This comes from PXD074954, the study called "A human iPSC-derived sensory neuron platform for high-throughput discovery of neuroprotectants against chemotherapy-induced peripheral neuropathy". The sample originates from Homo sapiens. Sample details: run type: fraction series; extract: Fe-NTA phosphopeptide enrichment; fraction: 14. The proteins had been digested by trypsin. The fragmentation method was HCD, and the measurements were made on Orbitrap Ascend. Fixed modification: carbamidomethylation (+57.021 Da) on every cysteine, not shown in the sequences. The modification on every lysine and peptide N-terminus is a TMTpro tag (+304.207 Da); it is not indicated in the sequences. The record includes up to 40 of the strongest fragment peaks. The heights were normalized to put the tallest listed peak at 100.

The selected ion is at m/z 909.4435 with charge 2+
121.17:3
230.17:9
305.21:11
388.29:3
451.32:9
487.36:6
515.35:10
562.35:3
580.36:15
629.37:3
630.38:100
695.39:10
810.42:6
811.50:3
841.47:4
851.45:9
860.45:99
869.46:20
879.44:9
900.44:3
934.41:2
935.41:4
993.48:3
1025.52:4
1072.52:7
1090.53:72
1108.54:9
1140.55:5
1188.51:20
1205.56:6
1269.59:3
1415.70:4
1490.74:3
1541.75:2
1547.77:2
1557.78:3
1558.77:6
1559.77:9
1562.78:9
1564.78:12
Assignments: 451.32: y1 +K, 580.36: y2 +E, 695.39: y3 +D, 810.42: y4 +D, 1188.51: y7 +PNS[Phospho], 515.35: b2 +PL, 630.38: b3 +D, 841.47: b5 +PN, 562.35: y2-H2O, 879.44: y5-H3PO4, 993.48: y6-H3PO4, 1090.53: y7-H3PO4, 1205.56: y8-H3PO4, 1025.52: b7-H3PO4, 1140.55: b8-H3PO4, 1269.59: b9-H3PO4, 487.36: a2, 860.45: precursor-H3PO4²⁺, 900.44: precursor-H2O²⁺, 305.21: intact tag
Sequence: PLDPNS[Phospho]DDEK
Certainty: firm
Modifications: phosphorylation on S6; Precursor error: -0.9 ppm; Observed mass: 1816.872 Da; Order not fixed by the main ion series: P1-L2, P4-N5